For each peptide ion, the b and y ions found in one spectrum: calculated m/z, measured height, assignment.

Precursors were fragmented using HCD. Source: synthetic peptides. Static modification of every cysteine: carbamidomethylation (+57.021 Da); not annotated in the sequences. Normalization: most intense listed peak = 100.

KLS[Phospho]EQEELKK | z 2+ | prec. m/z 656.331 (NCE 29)
147.113=76.3 "y1";242.186=100.0 "b2";275.208=60.5 "y2";388.292=47.4 "y3";517.334=29.0 "y4";
592.284=23.7 "y9²⁺";646.377=15.8 "y5";774.436=29.0 "y6";795.328=15.8 "b6";903.478=55.3 "y7";
924.371=36.9 "b7";1037.455=76.3 "b8";1070.477=36.9 "y8";1165.550=34.2 "b9"

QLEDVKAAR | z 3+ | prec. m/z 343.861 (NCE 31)
175.119=22.0 "y1";223.148=19.0 "y4²⁺";246.156=14.0 "y2";272.682=38.0 "y5²⁺";317.193=100.0 "y3";
330.195=12.0 "y6²⁺";394.717=14.0 "y7²⁺";445.288=57.0 "y4";451.259=4.0 "y8²⁺";544.357=10.0 "y5";
659.383=7.0 "y6";788.426=3.0 "y7"

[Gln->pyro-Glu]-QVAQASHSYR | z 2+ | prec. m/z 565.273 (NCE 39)
175.119=35.0 "y1";211.108=9.0 "b2";282.145=47.0 "b3";325.156=14.0 "y5²⁺";338.182=19.0 "y2";
360.675=10.0 "y6²⁺";410.203=23.0 "b4";424.704=4.0 "y7²⁺";425.214=65.0 "y3";460.223=8.0 "y8²⁺";
481.241=10.0 "b5";562.273=46.0 "y4";649.305=86.0 "y5";705.331=2.0 "b7";720.342=100.0 "y6";
792.363=1.0 "b8";848.401=21.0 "y7";919.438=10.0 "y8"

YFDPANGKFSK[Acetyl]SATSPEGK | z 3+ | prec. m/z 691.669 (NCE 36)
147.113=19.0 "y1";204.134=45.0 "y2";311.139=26.0 "b2";333.177=8.0 "y3";426.166=18.0 "b3";
430.230=100.0 "y4";517.262=48.0 "y5";618.309=27.0 "y6";654.843=15.0 "y12²⁺";683.354=7.0 "y13²⁺";
689.346=21.0 "y7";740.376=9.0 "y14²⁺";775.894=18.0 "y15²⁺";776.378=46.0 "y8";824.420=62.0 "y16²⁺";
946.484=9.0 "y9";1033.516=37.0 "y10";1180.584=34.0 "y11";1365.701=8.0 "y13"

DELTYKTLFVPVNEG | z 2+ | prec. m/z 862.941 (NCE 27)
205.082=3.0 "y2";245.077=10.0 "b2";319.125=23.0 "y3";358.161=5.0 "b3";418.193=2.0 "y4";
459.209=6.0 "b4";515.246=100.0 "y5";614.314=10.0 "y6";622.272=3.0 "b5";654.348=3.0 "b11²⁺";
750.367=3.0 "b6";825.425=5.0 "b14²⁺";851.415=5.0 "b7";964.499=7.0 "b8";1103.609=2.0 "y10";
1111.567=11.0 "b9";1210.635=40.0 "b10";1266.673=3.0 "y11";1307.688=1.0 "b11";1367.721=1.0 "y12";
1406.757=6.0 "b12"

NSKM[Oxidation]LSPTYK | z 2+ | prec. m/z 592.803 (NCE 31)
147.113=53.7 "y1";202.082=17.1 "b2";310.176=43.9 "y2";330.177=21.9 "b3";339.168=2.4 "b6²⁺";
411.224=7.3 "y3";438.218=2.4 "b8²⁺";477.213=12.2 "b4";492.265=92.7 "y8²⁺";508.277=70.8 "y4";
519.750=4.9 "b9²⁺";535.781=61.0 "y9²⁺";590.297=14.6 "b5";595.309=68.3 "y5";677.329=24.4 "b6";
708.393=73.2 "y6";855.428=100.0 "y7";875.429=17.1 "b8";983.523=19.5 "y8";1038.492=7.3 "b9"

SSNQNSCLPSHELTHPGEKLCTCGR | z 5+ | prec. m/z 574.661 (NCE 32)
175.071=16.0 "b2";175.119=7.0 "y1";289.114=2.0 "b3";383.670=3.0 "y6²⁺";392.171=4.0 "y3";
393.187=40.0 "y10³⁺";417.173=5.0 "b4";438.873=2.0 "y11³⁺";447.718=7.0 "y7²⁺";493.219=10.0 "y4";
510.250=4.0 "y13³⁺";512.239=2.0 "y8²⁺";540.750=13.0 "y9²⁺";553.264=7.0 "y14³⁺";589.276=93.0 "y10²⁺";
598.951=24.0 "y15³⁺";627.961=17.0 "y16³⁺";653.249=15.0 "y5";657.806=6.0 "y11²⁺";660.312=100.0 "y17³⁺";
698.007=20.0 "y18³⁺";708.330=8.0 "y12²⁺";751.350=7.0 "y19³⁺";764.872=12.0 "y13²⁺";766.333=13.0 "y6";
780.361=10.0 "y20³⁺";818.375=8.0 "y21³⁺";829.393=15.0 "y14²⁺";894.428=4.0 "y7";897.922=5.0 "y15²⁺";
941.438=5.0 "y16²⁺";989.965=16.0 "y17²⁺";1023.471=2.0 "y8";1080.492=2.0 "y9";1177.545=7.0 "y10"

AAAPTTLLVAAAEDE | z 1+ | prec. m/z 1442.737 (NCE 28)
392.130=1.0 "y3";412.219=2.0 "b5";463.167=2.0 "y4";513.267=7.0 "b6";534.204=2.0 "y5";
605.241=4.0 "y6";626.351=41.0 "b7";704.310=5.0 "y7";739.435=71.0 "b8";817.394=6.0 "y8";
838.503=100.0 "b9";909.540=65.0 "b10";930.478=1.0 "y9";980.578=40.0 "b11";1051.615=15.0 "b12";
1180.657=5.0 "b13";1229.626=6.0 "y12";1295.684=2.0 "b14";1300.663=2.0 "y13"

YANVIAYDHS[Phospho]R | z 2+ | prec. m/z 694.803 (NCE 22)
175.119=14.0 "y1";235.108=15.0 "b2";342.117=9.0 "y2";349.151=69.0 "b3";448.219=85.0 "b4";
479.176=11.0 "y3";561.303=34.0 "b5";577.753=35.0 "y9²⁺";594.203=12.0 "y4";632.340=19.0 "b6";
757.266=43.0 "y5";828.304=100.0 "y6";941.388=93.0 "y7";1040.456=14.0 "y8";1154.499=15.0 "y9"

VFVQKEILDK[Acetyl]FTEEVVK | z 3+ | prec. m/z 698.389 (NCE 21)
147.113=7.0 "y1";246.181=2.0 "y2";247.144=33.0 "b2";346.213=6.0 "b3";426.229=3.0 "y7²⁺";
474.292=5.0 "y4";479.292=2.0 "b8²⁺";511.282=3.0 "y8²⁺";536.805=5.0 "b9²⁺";568.795=13.0 "y9²⁺";
603.335=7.0 "y5";621.858=26.0 "b10²⁺";625.337=11.0 "y10²⁺";695.392=9.0 "b11²⁺";704.383=26.0 "y6";
731.409=2.0 "b6";745.916=3.0 "b12²⁺";810.438=13.0 "b13²⁺";844.493=15.0 "b7";851.451=29.0 "y7";
874.477=31.0 "y14²⁺";874.959=16.0 "b14²⁺";924.012=100.0 "y15²⁺";924.493=53.0 "b15²⁺";957.577=12.0 "b8";
974.027=9.0 "b16²⁺";997.546=24.0 "y16²⁺";1021.556=6.0 "y8";1072.604=3.0 "b9";1136.583=12.0 "y9";
1242.709=5.0 "b10"

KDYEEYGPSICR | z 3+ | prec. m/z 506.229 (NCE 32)
175.119=13.5 "y1";224.620=1.4 "y3²⁺";244.129=8.1 "b2";316.663=89.2 "y5²⁺";335.150=23.0 "y2";
345.174=12.2 "y6²⁺";407.193=10.8 "b3";448.234=37.8 "y3";535.266=100.0 "y4";632.318=98.6 "y5";
637.280=5.4 "y10²⁺";665.278=82.4 "b5";689.340=60.8 "y6";828.341=8.1 "b6";852.403=5.4 "y7";
885.362=16.2 "b7"

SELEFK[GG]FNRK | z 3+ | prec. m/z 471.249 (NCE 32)
147.113=8.0 "y1";217.082=57.0 "b2";303.214=6.0 "y2";330.166=3.0 "b3";403.735=17.0 "y5²⁺";
417.257=19.0 "y3";477.269=73.0 "y6²⁺";541.791=42.0 "y7²⁺";564.325=61.0 "y4";598.333=100.0 "y8²⁺";
662.854=8.0 "y9²⁺";806.463=33.0 "y5";953.532=40.0 "y6";1082.574=14.0 "y7"